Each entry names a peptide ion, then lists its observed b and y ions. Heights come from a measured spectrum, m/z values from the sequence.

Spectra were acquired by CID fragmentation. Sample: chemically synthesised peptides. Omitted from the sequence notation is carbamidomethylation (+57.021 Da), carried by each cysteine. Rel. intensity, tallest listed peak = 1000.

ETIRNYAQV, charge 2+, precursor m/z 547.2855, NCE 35
976.485  53 <b8>
863.473  39 <y7>
848.426  316 <b7>
777.389  79 <b6>
750.389  39 <y6>
614.326  13 <b5>
594.288  13 <y5>
500.283  39 <b4>
488.746  1000 <b8++>
482.764  26 <y8++>
480.245  408 <y4>
432.240  13 <y7++>
424.717  105 <b7++>
389.198  132 <b6++>
317.182  79 <y3>
246.145  145 <y2>
231.098  26 <b2>

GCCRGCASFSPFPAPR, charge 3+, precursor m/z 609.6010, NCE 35
1143.413  180 <b10>
1056.381  140 <b9>
1005.515  50 <y9>
918.483  80 <y8>
909.312  70 <b8>
885.387  40 <y15++>
826.842  70 <b15++>
822.280  130 <b7>
805.372  200 <y14++>
778.316  140 <b14++>
771.415  340 <y7>
751.243  110 <b6>
742.797  120 <b13++>
725.356  110 <y13++>
694.271  350 <b12++>
684.383  1000 <y6>
647.306  30 <y12++>
620.736  90 <b11++>
618.795  40 <y11++>
591.213  650 <b5>
587.330  510 <y5>
572.210  840 <b10++>
538.780  70 <y10++>
534.191  100 <b4>
528.694  350 <b9++>
503.261  70 <y9++>
459.745  60 <y8++>
455.160  130 <b8++>
440.262  560 <y4>
411.644  80 <b7++>
386.211  220 <y7++>
376.125  20 <b6++>
343.209  110 <y3>
342.695  290 <y6++>
296.110  20 <b5++>
294.169  50 <y5++>
272.172  50 <y2>
220.634  20 <y4++>
218.059  70 <b2>
175.119  10 <y1>

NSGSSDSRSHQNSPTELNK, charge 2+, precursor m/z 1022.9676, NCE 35
1784.779  60 <b17>
1671.695  130 <b16>
1542.653  30 <b15>
1497.740  330 <y13>
1410.708  30 <y12>
1344.552  310 <b13>
1257.520  260 <b12>
1254.607  100 <y11>
1167.575  120 <y10>
1143.477  330 <b11>
1030.516  10 <y9>
1015.419  270 <b10>
965.946  150 <y18++>
949.915  1000 <b18++>
922.430  280 <y17++>
902.458  240 <y8>
893.919  50 <y16++>
892.893  620 <b17++>
878.360  120 <b9>
850.403  140 <y15++>
836.351  440 <b16++>
806.887  60 <y14++>
791.328  160 <b8>
788.415  280 <y7>
771.830  100 <b15++>
749.374  970 <y13++>
721.306  20 <b14++>
705.858  20 <y12++>
701.383  340 <y6>
629.264  30 <b12++>
604.330  30 <y5>
548.195  80 <b6>
503.282  60 <y4>
374.240  80 <y3>

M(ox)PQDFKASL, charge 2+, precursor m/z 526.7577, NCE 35
921.413  140 <b8>
905.473  250 <y8>
834.381  340 <b7>
808.420  560 <y7>
763.344  220 <b6>
680.361  1000 <y6>
635.249  320 <b5>
565.334  620 <y5>
488.181  340 <b4>
461.210  610 <b8++>
453.240  520 <y8++>
418.266  570 <y4>
404.714  230 <y7++>
382.176  50 <b6++>
373.154  260 <b3>
340.684  40 <y6++>
290.171  140 <y3>
245.095  350 <b2>
219.134  370 <y2>

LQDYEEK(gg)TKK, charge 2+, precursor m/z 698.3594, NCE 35
1282.627  40 <y9>
1249.606  160 <b9>
1154.569  740 <y8>
1121.511  120 <b8>
1039.542  380 <y7>
1020.463  120 <b7>
876.479  460 <y6>
747.436  380 <y5>
649.283  160 <b5>
641.817  530 <y9++>
625.307  20 <b9++>
618.393  320 <y4>
577.788  1000 <y8++>
520.240  340 <b4>
376.255  120 <y3>
357.177  250 <b3>
275.208  70 <y2>
242.150  130 <b2>

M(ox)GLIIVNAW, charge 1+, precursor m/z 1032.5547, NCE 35
828.465  1000 <b8>
757.428  229 <b7>
715.414  208 <y6>
643.385  344 <b6>
602.330  83 <y5>
544.316  427 <b5>
489.246  31 <y4>
431.232  146 <b4>
390.177  42 <y3>
318.148  156 <b3>

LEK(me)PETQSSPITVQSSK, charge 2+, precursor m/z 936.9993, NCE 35
1639.854  30 <b15>
1552.822  160 <b14>
1488.754  1000 <y14>
1424.763  300 <b13>
1391.701  30 <y13>
1325.695  120 <b12>
1262.659  170 <y12>
1224.647  270 <b11>
1161.611  60 <y11>
1111.563  20 <b10>
1033.552  180 <y10>
1014.510  210 <b9>
946.520  70 <y9>
927.478  300 <b8>
880.457  70 <y16++>
863.947  20 <b16++>
859.488  350 <y8>
840.446  130 <b7>
820.430  30 <b15++>
815.936  530 <y15++>
776.914  10 <b14++>
762.436  30 <y7>
744.881  20 <y14++>
712.388  40 <b6>
663.351  20 <b12++>
649.352  220 <y6>
631.833  20 <y12++>
611.340  90 <b5>
581.309  20 <y11++>
548.304  110 <y5>
449.235  130 <y4>
385.245  10 <b3>
321.177  70 <y3>

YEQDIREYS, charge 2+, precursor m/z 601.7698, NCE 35
1097.490  53 <b8>
1039.469  42 <y8>
934.427  305 <b7>
910.427  716 <y7>
805.384  179 <b6>
782.368  368 <y6>
667.341  200 <y5>
649.283  189 <b5>
554.257  474 <y4>
549.249  1000 <b8++>
536.199  537 <b4>
520.238  105 <y8++>
467.717  158 <b7++>
455.717  189 <y7++>
421.172  179 <b3>
403.196  63 <b6++>
398.156  32 <y3>
391.688  21 <y6++>
293.113  411 <b2>
269.113  84 <y2>